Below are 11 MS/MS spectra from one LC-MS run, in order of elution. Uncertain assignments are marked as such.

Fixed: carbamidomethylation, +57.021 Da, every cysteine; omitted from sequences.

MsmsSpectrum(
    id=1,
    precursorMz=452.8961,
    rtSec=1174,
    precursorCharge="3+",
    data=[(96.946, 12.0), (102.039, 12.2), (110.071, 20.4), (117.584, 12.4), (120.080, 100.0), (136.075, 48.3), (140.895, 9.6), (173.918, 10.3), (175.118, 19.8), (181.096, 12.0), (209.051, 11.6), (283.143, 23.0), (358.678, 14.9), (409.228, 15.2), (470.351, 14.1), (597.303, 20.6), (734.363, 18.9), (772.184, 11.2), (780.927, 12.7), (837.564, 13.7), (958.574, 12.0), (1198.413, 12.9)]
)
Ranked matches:
1. FYQALHTSPHR (0.80)
2. anything else (0.20)
Explained peaks: immonium H at 110.071, immonium F at 120.080, immonium Y at 136.075, y1 at 175.118, a2 at 283.143, y6-H2O++ at 358.678, y3 at 409.228, y5 at 597.303, y6 at 734.363

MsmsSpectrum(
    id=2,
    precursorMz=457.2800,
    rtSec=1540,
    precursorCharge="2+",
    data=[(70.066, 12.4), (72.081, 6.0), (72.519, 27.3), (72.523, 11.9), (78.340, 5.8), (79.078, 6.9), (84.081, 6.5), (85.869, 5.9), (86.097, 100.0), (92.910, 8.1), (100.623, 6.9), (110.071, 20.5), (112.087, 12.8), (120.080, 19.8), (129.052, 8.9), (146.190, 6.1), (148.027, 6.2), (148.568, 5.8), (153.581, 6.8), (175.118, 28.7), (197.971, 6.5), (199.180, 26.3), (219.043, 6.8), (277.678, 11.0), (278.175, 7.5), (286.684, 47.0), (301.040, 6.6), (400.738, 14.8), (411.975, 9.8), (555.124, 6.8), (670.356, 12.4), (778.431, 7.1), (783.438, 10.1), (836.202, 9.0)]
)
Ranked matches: unknown

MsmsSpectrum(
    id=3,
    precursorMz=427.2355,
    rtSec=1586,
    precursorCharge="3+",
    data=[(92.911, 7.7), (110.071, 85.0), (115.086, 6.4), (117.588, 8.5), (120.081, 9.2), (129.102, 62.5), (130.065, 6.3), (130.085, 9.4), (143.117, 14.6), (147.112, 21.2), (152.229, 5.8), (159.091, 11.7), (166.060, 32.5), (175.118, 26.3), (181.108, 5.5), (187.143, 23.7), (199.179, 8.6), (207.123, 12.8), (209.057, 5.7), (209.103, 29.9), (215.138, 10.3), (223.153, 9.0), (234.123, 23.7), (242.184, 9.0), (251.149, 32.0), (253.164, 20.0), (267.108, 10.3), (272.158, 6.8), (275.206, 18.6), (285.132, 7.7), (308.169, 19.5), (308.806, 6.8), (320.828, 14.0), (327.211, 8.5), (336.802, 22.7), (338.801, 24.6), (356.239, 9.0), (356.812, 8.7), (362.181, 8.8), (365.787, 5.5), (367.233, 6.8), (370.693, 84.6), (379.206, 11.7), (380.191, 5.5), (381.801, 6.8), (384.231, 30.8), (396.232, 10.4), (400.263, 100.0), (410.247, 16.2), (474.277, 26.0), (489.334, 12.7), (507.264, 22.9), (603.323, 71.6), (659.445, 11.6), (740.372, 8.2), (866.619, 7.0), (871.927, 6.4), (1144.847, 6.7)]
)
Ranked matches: no peptide assigned

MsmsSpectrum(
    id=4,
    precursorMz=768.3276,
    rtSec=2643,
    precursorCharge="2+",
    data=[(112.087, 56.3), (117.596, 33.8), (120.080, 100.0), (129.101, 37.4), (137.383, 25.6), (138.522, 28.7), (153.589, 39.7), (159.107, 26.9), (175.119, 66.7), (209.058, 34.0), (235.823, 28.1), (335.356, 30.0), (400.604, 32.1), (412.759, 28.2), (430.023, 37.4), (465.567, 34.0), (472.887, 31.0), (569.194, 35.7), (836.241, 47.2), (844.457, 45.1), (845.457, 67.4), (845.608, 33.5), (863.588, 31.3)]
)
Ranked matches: no reliable match

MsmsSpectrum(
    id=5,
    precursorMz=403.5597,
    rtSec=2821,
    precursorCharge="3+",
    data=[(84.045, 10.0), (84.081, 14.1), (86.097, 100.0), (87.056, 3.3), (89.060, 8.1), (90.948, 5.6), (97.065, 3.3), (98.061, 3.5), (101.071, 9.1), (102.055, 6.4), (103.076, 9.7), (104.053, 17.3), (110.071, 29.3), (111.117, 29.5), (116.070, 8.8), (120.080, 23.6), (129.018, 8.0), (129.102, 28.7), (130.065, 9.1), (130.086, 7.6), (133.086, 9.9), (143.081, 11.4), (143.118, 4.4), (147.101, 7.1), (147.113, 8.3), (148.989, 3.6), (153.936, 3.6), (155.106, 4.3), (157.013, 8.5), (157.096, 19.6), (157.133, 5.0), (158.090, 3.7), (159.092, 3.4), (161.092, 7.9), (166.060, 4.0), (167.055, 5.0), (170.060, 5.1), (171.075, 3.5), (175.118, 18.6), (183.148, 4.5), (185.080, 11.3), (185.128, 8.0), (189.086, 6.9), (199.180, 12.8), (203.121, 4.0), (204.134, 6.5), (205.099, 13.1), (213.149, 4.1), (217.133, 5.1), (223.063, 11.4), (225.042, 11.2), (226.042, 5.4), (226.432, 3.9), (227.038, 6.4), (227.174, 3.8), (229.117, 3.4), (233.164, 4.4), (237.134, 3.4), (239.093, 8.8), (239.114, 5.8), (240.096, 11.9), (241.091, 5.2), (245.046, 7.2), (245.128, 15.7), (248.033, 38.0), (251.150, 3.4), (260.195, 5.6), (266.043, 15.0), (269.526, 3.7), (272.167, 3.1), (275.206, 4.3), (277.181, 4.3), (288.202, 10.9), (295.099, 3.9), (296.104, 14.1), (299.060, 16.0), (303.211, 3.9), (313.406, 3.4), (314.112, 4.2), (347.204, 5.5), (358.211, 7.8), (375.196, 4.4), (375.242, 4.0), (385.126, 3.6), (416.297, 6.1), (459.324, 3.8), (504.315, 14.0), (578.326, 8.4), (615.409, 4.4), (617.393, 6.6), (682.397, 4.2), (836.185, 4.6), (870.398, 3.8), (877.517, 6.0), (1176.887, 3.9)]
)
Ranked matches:
1. TMVDFGVAIKK (0.70)
2. anything else (0.30)
Explained peaks: immonium K-NH3 at 84.081, immonium L/I at 86.097, immonium M at 104.053, immonium F at 120.080, y1-H2O at 129.102, y1-NH3 at 130.086, y1 at 147.113, a2 at 205.099, y2 at 275.206, y4 at 459.324, y6 at 615.409, y8 at 877.517

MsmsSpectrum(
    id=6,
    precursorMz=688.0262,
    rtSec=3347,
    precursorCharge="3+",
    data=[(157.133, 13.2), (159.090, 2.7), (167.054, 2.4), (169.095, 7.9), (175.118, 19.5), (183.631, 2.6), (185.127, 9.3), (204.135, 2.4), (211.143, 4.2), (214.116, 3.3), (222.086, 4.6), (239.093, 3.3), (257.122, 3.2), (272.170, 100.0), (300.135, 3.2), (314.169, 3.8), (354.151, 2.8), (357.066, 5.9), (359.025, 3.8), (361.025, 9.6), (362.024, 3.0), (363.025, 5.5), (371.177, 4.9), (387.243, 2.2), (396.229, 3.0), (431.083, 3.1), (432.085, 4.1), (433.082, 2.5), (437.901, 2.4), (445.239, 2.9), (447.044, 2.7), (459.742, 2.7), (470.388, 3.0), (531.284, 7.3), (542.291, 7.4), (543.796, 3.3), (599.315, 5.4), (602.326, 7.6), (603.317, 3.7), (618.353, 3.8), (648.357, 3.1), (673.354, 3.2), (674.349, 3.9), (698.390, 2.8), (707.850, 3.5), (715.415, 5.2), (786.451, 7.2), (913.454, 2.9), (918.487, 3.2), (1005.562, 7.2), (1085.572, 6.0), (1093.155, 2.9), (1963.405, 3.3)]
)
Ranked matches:
1. AIEVAAAGGHNILM[Oxidation]VGPPGSGK (0.90)
Elemental formula: C89H148N26O28S | Calculated monoisotopic mass: 2061.0677 Da | Intensity explained: 17% | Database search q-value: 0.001 | Protein match: AAA+ ATPase domain-containing protein (NITMOv2_2237, A0A0K2GCH9) | Order not fixed by the main ion series: A1-I2, V4-M14, P18-S20, G21-K22
Explained peaks: a2 at 157.133, b2 at 185.127, y2 at 204.135, y5-H2O++ at 214.116, b3 at 314.169, y5 at 445.239, y6 at 542.291, b12-H2O++ at 543.796, y7 at 599.315, b14-NH3++ at 674.349, y8 at 698.390

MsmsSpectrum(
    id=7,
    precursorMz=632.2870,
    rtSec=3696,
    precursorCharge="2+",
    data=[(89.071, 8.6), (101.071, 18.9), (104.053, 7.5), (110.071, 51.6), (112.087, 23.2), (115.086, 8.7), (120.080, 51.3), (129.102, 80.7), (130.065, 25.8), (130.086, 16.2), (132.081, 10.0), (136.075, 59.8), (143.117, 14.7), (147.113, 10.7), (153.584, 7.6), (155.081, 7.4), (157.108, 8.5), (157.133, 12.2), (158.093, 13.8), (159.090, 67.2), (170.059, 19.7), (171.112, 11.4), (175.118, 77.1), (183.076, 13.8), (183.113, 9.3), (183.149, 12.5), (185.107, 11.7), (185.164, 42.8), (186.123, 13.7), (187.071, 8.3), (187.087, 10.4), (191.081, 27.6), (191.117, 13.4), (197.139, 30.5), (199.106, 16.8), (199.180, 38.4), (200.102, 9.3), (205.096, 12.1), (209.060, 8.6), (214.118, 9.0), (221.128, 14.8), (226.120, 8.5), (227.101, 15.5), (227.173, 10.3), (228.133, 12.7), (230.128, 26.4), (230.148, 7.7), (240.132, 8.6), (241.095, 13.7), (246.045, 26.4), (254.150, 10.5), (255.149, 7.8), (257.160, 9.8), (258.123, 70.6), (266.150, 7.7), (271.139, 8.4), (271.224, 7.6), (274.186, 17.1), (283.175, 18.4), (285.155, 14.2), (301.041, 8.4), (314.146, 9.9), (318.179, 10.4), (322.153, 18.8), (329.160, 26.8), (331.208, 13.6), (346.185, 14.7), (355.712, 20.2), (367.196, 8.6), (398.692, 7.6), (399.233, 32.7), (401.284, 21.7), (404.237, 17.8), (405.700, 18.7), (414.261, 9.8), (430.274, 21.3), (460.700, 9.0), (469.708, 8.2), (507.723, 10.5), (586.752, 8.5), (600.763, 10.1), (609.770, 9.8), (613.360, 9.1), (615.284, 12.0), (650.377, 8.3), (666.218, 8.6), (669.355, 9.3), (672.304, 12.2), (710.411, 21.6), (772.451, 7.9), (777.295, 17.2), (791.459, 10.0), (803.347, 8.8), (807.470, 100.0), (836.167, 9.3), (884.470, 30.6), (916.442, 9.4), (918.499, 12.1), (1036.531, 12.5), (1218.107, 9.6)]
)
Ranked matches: no reliable match

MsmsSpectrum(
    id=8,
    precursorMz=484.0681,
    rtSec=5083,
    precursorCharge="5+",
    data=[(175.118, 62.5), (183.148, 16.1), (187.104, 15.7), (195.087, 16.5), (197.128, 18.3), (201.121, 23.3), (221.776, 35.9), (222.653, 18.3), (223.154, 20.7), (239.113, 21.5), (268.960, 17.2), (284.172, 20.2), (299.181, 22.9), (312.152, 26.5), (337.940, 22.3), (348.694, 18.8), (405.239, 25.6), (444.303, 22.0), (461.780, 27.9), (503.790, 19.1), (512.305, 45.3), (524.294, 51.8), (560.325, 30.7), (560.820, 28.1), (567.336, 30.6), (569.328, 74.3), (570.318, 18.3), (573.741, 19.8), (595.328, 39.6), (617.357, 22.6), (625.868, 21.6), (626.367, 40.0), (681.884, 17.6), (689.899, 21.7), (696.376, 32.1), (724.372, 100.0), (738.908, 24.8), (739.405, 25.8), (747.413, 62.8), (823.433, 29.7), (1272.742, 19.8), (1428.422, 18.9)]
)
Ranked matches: none found
Seems to contain ions of: AARPAGAEVVDQLNTLIHDIRR [z=5] - y1 at 175.118, b3 at 299.181, y3 at 444.303, b6 at 524.294, b7 at 595.328, b8 at 724.372

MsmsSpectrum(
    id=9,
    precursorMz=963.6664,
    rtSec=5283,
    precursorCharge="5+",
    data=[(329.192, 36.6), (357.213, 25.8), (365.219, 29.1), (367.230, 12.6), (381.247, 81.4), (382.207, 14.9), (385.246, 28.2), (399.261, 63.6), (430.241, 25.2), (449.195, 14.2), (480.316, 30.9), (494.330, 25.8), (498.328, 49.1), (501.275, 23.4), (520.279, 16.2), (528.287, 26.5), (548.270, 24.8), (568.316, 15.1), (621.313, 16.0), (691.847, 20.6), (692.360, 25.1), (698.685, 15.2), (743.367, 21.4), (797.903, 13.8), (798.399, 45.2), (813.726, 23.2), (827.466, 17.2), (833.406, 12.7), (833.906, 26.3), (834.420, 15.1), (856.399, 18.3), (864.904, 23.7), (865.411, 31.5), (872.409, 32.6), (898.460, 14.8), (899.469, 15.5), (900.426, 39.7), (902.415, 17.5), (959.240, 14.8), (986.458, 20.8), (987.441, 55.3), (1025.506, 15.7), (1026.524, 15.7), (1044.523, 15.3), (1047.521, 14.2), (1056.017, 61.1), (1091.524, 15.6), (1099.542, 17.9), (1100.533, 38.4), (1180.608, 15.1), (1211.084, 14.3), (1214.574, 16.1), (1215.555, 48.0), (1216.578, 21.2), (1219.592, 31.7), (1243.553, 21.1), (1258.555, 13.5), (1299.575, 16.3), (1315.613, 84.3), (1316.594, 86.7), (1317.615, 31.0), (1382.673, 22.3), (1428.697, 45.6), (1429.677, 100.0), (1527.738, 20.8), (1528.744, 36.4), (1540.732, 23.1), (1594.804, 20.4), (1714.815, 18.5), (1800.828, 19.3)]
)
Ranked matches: no reliable match
Seems to contain ions of: VISVVITDLNENTYFAK [z=2] - y3 at 365.219, b4 at 399.261, b5 at 498.328, y7 at 872.409, y8 at 986.458, y9 at 1099.542, y10 at 1214.574, y11 at 1315.613, y12 at 1428.697

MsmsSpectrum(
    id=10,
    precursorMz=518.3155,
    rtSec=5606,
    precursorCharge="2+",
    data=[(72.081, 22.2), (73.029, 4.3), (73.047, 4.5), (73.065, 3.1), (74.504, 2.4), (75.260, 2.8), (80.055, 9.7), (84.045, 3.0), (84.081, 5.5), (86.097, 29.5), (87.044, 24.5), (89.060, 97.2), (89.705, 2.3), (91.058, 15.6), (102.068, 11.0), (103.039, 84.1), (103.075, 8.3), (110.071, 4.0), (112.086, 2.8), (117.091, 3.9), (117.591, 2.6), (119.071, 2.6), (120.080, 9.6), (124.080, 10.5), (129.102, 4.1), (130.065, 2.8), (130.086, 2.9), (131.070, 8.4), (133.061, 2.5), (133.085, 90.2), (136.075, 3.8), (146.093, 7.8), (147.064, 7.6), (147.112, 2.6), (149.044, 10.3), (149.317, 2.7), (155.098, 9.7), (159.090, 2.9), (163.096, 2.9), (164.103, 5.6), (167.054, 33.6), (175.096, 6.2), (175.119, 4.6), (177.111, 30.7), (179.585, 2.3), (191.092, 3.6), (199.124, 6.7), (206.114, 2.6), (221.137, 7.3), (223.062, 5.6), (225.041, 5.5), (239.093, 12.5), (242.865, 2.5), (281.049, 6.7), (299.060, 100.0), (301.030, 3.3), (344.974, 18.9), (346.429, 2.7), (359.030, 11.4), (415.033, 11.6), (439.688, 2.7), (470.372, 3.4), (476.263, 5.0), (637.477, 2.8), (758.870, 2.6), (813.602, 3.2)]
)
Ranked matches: no confident match

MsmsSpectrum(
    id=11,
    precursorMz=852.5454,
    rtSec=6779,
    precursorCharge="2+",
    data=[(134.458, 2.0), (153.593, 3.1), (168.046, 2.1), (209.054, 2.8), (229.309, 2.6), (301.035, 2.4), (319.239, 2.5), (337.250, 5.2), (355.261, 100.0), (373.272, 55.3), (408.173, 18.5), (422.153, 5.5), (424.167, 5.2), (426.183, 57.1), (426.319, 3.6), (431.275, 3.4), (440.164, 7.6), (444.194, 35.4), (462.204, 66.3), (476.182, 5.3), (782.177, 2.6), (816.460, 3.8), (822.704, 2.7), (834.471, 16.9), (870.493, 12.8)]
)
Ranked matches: none found

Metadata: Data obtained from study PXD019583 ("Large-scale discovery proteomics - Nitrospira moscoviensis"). The specimen is from Nitrospira moscoviensis. Sample details: run type: fraction series; strain: M-1; genome: NZ_CP011801.1; material: cells; medium: NOB mineral salts medium with nitrite; setting: membrane bioreactor, steady state; extract: soluble protein fraction, high pH reversed-phase fractionated; fraction: high pH fraction 6. The protease here was trypsin. The experiment used Q Exactive as its mass spectrometer.